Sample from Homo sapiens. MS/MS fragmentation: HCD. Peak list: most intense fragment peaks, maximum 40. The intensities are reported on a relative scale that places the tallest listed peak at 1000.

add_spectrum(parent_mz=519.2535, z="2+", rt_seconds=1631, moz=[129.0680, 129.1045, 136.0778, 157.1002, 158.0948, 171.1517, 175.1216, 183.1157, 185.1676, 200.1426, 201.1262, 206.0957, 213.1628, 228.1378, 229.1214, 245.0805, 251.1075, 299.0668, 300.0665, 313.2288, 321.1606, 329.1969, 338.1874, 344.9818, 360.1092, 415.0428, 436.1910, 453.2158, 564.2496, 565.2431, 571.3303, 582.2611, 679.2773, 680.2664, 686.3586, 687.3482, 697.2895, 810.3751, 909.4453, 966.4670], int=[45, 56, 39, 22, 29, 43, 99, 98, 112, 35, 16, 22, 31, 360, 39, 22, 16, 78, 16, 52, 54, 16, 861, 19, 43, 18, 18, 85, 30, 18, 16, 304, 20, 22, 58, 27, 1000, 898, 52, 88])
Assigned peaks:
697.29 → y5
810.38 → y6
338.19 → y2
228.14 → b3
582.26 → y4
185.17 → internal-VI-CO
175.12 → y1
966.47 → y8
453.22 → y3
129.10 → internal-GV-CO
321.16 → y2-NH3
909.45 → y7
129.07 → b2
360.11 → internal-DED
229.12 → internal-ID
136.08 → Y immonium
200.14 → a3
213.16 → internal-VI
564.25 → y4-H2O
158.09 → y1-NH3
245.08 → internal-DE
157.10 → internal-GV
680.27 → y5-NH3
679.28 → y5-H2O
436.19 → y3-NH3
201.13 → internal-ID-CO
Proposed sequence: AGVIDEDYR
Certainty: 99%
PTMs: none | Formula: C44H68N12O17 | Calculated mass: 1036.4825 Da | Intensity explained: 90% | Protein match: Deoxyuridine 5'-triphosphate nucleotidohydrolase, mitochondrial (DUT, P33316) | Species: Homo sapiens